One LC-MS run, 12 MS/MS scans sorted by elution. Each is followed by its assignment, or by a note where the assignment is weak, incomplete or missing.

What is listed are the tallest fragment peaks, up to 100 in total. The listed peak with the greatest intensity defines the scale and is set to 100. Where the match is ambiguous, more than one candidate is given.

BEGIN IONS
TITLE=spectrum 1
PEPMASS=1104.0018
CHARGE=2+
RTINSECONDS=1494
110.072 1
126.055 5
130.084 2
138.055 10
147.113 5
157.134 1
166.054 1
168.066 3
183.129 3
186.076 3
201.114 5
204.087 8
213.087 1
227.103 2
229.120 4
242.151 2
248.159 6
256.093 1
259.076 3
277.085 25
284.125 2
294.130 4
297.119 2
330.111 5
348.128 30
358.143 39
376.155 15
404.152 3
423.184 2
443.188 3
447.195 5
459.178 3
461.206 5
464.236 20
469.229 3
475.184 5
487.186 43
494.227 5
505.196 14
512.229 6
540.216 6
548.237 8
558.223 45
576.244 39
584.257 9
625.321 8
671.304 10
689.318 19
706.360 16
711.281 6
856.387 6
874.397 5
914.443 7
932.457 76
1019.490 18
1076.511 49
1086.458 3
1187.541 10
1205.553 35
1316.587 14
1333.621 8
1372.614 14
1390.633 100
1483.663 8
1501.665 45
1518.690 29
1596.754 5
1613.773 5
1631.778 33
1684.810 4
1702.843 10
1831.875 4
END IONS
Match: E(me)AMEALQSQEGSPEELDTTK (prob. 0.55) or EAME(me)ALQSQEGSPEELDTTK (prob. 0.35)
The doubt is over which residue is modified.
Fragment matches (best match): {"y8": 932.46, "y10": 1076.51, "y11": 1205.55, "y4": 464.24, "y9": 1019.49, "y6": 706.36, "y12-NH3": 1316.59, "b13": 1372.61, "y11-H2O": 1187.54, "PEELD internal": 584.26, "y12": 1333.62, "y8-H2O": 914.44, "b8-H2O": 856.39, "y2": 248.16, "b4": 475.18, "b8": 874.40, "y1": 147.11, "PEEL internal": 469.23}

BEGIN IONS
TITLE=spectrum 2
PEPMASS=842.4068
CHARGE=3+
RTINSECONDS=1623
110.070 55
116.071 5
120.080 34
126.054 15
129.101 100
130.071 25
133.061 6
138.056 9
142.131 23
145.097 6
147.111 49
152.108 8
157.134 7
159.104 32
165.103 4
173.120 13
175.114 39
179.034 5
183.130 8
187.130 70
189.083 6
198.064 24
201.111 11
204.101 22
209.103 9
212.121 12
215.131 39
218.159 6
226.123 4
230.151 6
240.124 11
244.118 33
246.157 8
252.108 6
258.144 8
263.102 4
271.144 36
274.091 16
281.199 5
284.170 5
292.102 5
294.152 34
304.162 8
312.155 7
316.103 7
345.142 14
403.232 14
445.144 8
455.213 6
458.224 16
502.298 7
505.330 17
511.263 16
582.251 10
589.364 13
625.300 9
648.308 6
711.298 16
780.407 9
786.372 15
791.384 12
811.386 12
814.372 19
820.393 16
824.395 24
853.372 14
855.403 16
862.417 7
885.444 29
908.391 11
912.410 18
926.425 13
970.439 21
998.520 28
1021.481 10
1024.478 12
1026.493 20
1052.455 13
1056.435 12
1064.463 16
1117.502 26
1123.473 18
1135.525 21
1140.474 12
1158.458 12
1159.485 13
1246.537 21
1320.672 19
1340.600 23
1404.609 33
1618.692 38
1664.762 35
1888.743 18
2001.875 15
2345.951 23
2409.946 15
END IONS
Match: TSRPENTVIYNNNEDFQVGQAK via the M+1 peak (prob. 0.75) or TSRPENTVIYN(deam)NNEDFQVGQAK (prob. 0.05) or TSRPENTVIYNN(deam)NEDFQVGQAK (prob. 0.05)
The 1 Da shift has two readings: isotope or deamidation.
Fragment matches (best match): {"y1-H2O": 129.10, "y1": 147.11, "imm F": 120.08, "b8": 885.44, "b9": 998.52, "y10": 1135.53, "y14++": 820.39, "b7": 786.37, "y4": 403.23, "y14-H2O++": 811.39, "y9": 1021.48, "y11++": 625.30, "y5": 502.30, "b2": 189.08}

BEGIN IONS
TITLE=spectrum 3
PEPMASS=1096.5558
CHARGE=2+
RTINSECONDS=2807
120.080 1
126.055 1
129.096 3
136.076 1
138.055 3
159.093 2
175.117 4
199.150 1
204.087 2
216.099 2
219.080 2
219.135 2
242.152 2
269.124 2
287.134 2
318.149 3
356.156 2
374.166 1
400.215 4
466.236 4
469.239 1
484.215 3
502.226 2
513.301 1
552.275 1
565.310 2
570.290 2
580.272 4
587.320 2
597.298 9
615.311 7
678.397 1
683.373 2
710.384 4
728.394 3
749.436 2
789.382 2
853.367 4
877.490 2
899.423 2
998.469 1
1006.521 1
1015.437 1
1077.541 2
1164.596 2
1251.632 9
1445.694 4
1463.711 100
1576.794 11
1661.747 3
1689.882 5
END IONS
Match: SQGTQLIPDSSAEQALVYQR via the M+1 peak (prob. 0.99)
Fragment matches: {"y13": 1463.71, "y14": 1576.79, "b6-H2O": 597.30, "y11": 1251.63, "b6": 615.31, "y15": 1689.88, "y13-H2O": 1445.69, "y3": 466.24, "b7-H2O": 710.38, "y1": 175.12, "b5-H2O": 484.22, "b7": 728.39, "b2": 216.10, "QGT internal": 287.13, "QGT-H2O internal": 269.12, "y4": 565.31, "b5": 502.23, "y10": 1164.60, "y7": 877.49, "b4-H2O": 356.16, "QL internal": 242.15, "y6": 749.44, "y5": 678.40, "y8": 1006.52, "b4": 374.17, "imm Y": 136.08}

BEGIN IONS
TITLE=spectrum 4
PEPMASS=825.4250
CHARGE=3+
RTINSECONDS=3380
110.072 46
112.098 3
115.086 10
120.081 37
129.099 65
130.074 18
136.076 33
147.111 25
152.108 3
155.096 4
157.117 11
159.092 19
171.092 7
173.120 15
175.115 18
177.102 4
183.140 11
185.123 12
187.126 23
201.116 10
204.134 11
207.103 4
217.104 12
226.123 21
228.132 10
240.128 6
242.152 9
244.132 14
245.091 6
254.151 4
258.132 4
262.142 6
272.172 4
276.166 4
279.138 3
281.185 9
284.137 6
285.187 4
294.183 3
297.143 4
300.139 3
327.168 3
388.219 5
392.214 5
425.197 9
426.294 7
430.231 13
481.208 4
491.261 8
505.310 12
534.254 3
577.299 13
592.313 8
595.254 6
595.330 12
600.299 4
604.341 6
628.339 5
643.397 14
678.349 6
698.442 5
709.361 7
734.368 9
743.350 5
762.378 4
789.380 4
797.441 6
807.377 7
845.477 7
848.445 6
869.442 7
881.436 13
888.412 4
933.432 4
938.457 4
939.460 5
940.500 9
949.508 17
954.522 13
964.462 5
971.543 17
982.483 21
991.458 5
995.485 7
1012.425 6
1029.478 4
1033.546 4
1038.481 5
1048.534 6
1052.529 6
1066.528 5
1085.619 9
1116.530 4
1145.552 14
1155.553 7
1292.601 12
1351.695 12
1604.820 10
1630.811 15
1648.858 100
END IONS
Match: ALKLPSTGEGVQFYTFDNISSAK via the M+1 peak (prob. 0.80) or ALKLPSTGEGVQ(deam)FYTFDNISSAK (prob. 0.10)
The 1 Da shift has two readings: isotope or deamidation.
Fragment matches (best match): {"imm F": 120.08, "imm Y": 136.08, "y1": 147.11, "y9": 982.48, "y10": 1145.55, "b10": 954.52, "y8": 881.44, "y11": 1292.60, "b3++": 157.12, "y7": 734.37, "b22-NH3++": 1155.55, "y4": 392.21, "y9-H2O": 964.46}

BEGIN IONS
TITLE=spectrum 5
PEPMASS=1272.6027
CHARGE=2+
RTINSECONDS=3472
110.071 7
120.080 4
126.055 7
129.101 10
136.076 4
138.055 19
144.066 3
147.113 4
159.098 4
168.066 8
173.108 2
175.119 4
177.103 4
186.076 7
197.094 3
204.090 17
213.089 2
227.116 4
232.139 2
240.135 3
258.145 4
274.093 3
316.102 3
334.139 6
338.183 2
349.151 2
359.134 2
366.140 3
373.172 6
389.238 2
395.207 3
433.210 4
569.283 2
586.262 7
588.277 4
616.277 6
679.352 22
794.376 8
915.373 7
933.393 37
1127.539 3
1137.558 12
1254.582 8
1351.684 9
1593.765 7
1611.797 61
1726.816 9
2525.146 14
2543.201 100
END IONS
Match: KEDGWTTDPYTLTEIN(deam)GNLYGR (prob. 0.99)
Fragment matches: {"y14": 1611.80, "b8": 933.39, "y6": 679.35, "y10": 1137.56, "y15": 1726.82, "y12": 1351.68, "y7": 794.38, "b8-H2O": 915.37, "b3": 373.17, "b5": 616.28, "y1": 175.12, "a5": 588.28, "b2": 258.15, "imm Y": 136.08, "b2-H2O": 240.14, "y3": 395.21, "y2": 232.14, "DP internal": 213.09, "DGW internal": 359.13}

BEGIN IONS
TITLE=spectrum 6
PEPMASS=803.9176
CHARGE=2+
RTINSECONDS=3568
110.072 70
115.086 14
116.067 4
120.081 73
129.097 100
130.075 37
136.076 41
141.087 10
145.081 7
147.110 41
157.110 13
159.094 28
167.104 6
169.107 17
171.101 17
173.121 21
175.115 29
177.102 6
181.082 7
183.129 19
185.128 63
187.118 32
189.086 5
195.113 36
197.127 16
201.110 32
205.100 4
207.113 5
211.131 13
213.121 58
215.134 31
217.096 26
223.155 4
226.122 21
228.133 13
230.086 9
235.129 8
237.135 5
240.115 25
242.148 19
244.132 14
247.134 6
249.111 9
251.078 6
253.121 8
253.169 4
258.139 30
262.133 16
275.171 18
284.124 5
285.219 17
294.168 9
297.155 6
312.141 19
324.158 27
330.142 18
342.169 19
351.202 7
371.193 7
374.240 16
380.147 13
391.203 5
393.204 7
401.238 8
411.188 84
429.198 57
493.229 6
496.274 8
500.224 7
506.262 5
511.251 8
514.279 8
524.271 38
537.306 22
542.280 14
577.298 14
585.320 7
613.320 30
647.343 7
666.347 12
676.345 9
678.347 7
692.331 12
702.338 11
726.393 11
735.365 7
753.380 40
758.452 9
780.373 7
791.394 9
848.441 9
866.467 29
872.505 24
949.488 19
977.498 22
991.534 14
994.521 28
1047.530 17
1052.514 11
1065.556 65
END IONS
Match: (+26)-VSESLAQLSEYVQK (prob. 0.90)
Fragment matches: {"b4-H2O": 411.19, "y9": 1065.56, "a2": 185.13, "b2": 213.12, "b4": 429.20, "imm Y": 136.08, "y1": 147.11, "y6": 753.38, "b5-H2O": 524.27, "b2-H2O": 195.11, "b6": 613.32, "y7": 866.47, "y8": 994.52, "b3-H2O": 324.16, "y8-NH3": 977.50, "y4": 537.31, "QL internal": 242.15, "b3": 342.17, "y2": 275.17, "y3": 374.24, "b5": 542.28, "SEY internal": 380.15, "VQ internal": 228.13, "y5": 666.35, "b10-H2O": 1052.51, "y7-H2O": 848.44, "y6-H2O": 735.37, "LSEY internal": 493.23}

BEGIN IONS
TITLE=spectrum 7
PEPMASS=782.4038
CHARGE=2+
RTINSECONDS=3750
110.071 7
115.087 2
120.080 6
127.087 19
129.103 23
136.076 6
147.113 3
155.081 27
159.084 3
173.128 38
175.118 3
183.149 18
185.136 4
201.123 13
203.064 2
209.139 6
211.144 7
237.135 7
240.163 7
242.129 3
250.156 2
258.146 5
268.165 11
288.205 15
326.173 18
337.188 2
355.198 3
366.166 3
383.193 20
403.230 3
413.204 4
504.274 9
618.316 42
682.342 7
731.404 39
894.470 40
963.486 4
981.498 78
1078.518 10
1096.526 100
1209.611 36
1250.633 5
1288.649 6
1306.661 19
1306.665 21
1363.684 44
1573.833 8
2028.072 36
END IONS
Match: SLGPLDSYINTDRL (prob. 0.99)
Specificity: one end was not made by the enzyme
Fragment matches: {"y9": 1096.53, "y8": 981.50, "y12": 1363.68, "y5": 618.32, "y7": 894.47, "y6": 731.40, "a2": 173.13, "y10": 1209.61, "GP internal": 155.08, "y11": 1306.67, "GPLD internal": 383.19, "GP-CO internal": 127.09, "PL-CO internal": 183.15, "PLD internal": 326.17, "y2": 288.21, "b2": 201.12, "LGP internal": 268.17, "y9-H2O": 1078.52, "y4": 504.27, "y12++": 682.34, "PL internal": 211.14, "imm Y": 136.08, "y11-H2O": 1288.65, "b3": 258.15, "y8-H2O": 963.49, "PLDS internal": 413.20, "b4": 355.20, "y3": 403.23, "b4-H2O": 337.19, "DS internal": 203.06}

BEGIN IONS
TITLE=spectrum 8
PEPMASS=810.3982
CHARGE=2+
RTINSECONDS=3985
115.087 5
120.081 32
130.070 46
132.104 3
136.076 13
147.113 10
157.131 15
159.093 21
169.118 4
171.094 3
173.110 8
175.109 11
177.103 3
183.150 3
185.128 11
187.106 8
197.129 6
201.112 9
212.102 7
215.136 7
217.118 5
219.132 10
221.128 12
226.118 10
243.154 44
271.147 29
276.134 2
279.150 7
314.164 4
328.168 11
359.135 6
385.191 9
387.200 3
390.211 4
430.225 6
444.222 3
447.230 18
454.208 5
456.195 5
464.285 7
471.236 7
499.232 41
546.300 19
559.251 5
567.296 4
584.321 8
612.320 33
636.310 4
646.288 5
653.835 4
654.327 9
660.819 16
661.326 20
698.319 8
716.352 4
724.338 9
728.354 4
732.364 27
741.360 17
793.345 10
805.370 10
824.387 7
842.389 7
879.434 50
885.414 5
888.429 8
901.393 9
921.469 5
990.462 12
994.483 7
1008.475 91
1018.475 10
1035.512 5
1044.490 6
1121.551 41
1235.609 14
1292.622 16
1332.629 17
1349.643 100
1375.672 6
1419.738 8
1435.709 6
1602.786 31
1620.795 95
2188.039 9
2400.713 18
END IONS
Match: (+26)-MLGGNIEFADVGSQR (prob. 0.85)
Fragment matches: {"y13": 1349.64, "y9": 1008.48, "y8": 879.43, "a1": 130.07, "a2": 243.15, "b5": 499.23, "y10": 1121.55, "b6": 612.32, "imm F": 120.08, "b2": 271.15, "y7": 732.36, "y6": 661.33, "y5": 546.30, "y4": 447.23, "y13-NH3": 1332.63, "b7": 741.36, "y12": 1292.62, "y11": 1235.61, "y9-H2O": 990.46, "b3": 328.17, "b4": 385.19, "b7-NH3": 724.34, "b8": 888.43, "a6": 584.32, "a5": 471.24, "y3": 390.21}

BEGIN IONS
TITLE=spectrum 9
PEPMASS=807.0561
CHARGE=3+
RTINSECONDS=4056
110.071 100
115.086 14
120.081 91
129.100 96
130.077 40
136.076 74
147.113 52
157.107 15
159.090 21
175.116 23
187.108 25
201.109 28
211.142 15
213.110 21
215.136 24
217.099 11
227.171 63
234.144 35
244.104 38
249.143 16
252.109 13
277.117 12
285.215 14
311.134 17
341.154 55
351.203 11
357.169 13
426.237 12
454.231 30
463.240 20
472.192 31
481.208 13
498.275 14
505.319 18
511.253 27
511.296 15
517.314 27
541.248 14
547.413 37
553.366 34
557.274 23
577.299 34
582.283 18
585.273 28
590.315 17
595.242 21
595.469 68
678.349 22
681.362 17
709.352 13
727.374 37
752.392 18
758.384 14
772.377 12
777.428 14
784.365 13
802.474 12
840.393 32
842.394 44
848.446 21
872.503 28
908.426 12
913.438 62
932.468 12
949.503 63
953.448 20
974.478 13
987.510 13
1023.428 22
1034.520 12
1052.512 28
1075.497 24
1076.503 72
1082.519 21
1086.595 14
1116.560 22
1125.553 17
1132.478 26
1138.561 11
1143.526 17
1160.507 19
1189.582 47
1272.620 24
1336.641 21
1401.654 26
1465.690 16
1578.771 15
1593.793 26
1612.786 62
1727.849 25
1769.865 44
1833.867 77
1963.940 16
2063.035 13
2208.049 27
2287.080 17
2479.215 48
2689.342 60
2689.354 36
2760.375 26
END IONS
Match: MPQDLPSALEM(ox)LYADHNEISK via the M+1 peak (prob. 0.99)
Fragment matches: {"imm H": 110.07, "y16": 1833.87, "imm Y": 136.08, "y9": 1076.50, "y8": 913.44, "y1": 147.11, "y10": 1189.58, "y16-CH4SO": 1769.87, "y7": 842.39, "y6": 727.37, "y2": 234.14, "b8": 840.39, "b4": 472.19, "PQDL internal": 454.23, "b5": 585.27, "a2": 201.11, "y11-CH4SO": 1272.62, "a5": 557.27, "b10": 1082.52, "y11": 1336.64, "y5": 590.32, "y20": 2287.08, "y12": 1465.69, "y13": 1578.77, "y6-H2O": 709.35, "y16-H2O++": 908.43}

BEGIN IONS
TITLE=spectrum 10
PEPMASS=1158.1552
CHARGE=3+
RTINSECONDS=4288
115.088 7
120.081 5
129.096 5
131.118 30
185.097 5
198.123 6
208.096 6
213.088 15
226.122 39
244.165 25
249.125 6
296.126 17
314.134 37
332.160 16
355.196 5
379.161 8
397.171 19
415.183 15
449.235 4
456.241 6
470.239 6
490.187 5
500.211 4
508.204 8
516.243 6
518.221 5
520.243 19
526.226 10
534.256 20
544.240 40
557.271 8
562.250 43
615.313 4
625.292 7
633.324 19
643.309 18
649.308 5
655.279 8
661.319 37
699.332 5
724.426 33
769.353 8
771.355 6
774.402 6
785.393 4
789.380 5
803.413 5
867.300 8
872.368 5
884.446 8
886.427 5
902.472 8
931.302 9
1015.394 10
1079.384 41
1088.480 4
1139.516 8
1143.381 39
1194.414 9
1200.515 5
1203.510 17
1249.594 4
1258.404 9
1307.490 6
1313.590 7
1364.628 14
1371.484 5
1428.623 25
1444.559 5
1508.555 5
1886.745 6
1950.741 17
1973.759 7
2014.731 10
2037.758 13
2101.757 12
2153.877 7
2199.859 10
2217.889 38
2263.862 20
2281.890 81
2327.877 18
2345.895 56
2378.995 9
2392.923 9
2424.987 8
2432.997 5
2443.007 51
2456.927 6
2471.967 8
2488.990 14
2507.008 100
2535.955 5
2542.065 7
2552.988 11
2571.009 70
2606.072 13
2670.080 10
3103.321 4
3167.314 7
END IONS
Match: IQPDTTFVPQPFSPDM(ox)FHLDPDMC(mmts)DM(diox)EPK (prob. 0.30) or IQPDTTFVPQPFSPDM(ox)FHLDPDM(diox)C(mmts)DMEPK (prob. 0.10)
The doubt is over which residue is modified.
Fragment matches (best match): {"y21-CH4SO": 2507.01, "y19-CH4SO": 2281.89, "y21": 2571.01, "y19": 2345.90, "PDTTF internal": 562.25, "PFSPD internal": 544.24, "y9": 1143.38, "PDTTFV internal": 661.32, "PDT internal": 314.13, "y2": 244.17, "y19-H2O": 2327.88, "y16-CH4SO": 1950.74, "PFS internal": 332.16, "PDTT internal": 415.18, "y22-CH4SO": 2606.07, "y17-CH4SO": 2037.76, "y17": 2101.76, "y21-H2O": 2552.99, "y16": 2014.73, "y22": 2670.08, "y10": 1258.40, "y7": 931.30, "PQPFS internal": 557.27, "b8": 902.47, "b8-H2O": 884.45, "y27-CH4SO": 3167.31, "PQPF internal": 470.24, "y20-NH3": 2456.93, "y11": 1371.48, "y4-H2O": 518.22, "y12": 1508.56, "imm F": 120.08, "y3-H2O": 355.20, "b7-H2O": 785.39, "TTFV internal": 449.24}

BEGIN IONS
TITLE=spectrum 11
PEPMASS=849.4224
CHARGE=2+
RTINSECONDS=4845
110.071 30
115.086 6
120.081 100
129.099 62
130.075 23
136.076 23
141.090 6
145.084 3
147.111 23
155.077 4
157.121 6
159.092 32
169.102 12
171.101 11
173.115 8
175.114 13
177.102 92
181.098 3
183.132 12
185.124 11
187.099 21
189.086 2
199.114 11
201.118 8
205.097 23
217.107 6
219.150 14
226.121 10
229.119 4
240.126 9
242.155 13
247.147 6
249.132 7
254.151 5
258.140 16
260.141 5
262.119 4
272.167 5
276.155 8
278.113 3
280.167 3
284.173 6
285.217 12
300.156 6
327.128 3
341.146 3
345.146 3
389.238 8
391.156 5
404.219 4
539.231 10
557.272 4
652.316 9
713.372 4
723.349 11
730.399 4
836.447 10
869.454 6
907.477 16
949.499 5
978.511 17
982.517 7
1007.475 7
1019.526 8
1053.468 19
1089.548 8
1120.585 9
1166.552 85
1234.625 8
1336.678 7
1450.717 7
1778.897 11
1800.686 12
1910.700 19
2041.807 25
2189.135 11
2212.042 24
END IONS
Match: VFNTEQAALAIC(mmts)SGVK via the M+1 peak (prob. 0.95)
Fragment matches: {"imm F": 120.08, "y1": 147.11, "y10": 978.51, "y9": 907.48, "a2": 219.15, "y7": 723.35, "y8": 836.45, "y5": 539.23, "y6": 652.32, "y11-NH3": 1089.55, "y13": 1336.68, "y14": 1450.72, "b2": 247.15}

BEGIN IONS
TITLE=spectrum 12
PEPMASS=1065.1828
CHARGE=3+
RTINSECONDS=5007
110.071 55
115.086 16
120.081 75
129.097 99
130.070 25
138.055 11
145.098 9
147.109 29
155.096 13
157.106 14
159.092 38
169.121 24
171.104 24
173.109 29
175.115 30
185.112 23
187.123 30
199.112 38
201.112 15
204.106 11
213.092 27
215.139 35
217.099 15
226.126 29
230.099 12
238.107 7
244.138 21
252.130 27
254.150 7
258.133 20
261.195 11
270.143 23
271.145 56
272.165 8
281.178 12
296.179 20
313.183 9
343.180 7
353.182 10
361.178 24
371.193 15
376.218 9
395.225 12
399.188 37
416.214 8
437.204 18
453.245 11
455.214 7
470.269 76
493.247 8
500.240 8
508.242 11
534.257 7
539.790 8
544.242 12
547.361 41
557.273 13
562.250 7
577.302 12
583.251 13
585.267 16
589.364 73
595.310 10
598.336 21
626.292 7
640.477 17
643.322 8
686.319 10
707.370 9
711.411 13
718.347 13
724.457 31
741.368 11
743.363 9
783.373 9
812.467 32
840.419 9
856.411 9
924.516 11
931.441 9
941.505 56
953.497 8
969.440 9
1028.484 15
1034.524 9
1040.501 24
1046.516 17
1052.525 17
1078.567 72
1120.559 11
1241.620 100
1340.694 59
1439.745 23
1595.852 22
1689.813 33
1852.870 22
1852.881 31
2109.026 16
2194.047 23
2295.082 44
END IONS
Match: LTVPTAEWTDGGIYTC(mmts)VVYHETIQPPTR (prob. 0.90)
Fragment matches: {"y10": 1241.62, "y4": 470.27, "y9": 1078.57, "y11": 1340.69, "y8": 941.51, "imm H": 110.07, "imm W": 159.09, "PTAE internal": 399.19, "b2": 215.14, "y14": 1689.81, "y7": 812.47, "y18++": 1040.50, "y12": 1439.75, "PTA internal": 270.14, "y15": 1852.87, "y5": 598.34, "PTAEW internal": 585.27, "y6": 711.41, "y4-NH3": 453.25, "y9++": 539.79}

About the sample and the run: Species sampled: Acipenser baerii. Seminal plasma by double centrifugation, 3 kDa concentration; TCEP reduction, MMTS alkylation, trypsin digestion, HLB desalting; Evosep One with C18 column, Orbitrap Exploris 480 DDA HCD, four MS1 ranges (350-600, 600-800, 800-1400, 350-1400 m/z). Experimental condition: material: seminal plasma; treatment: LH-RH injection. For digestion, trypsin was used. The data come from Orbitrap Exploris 480.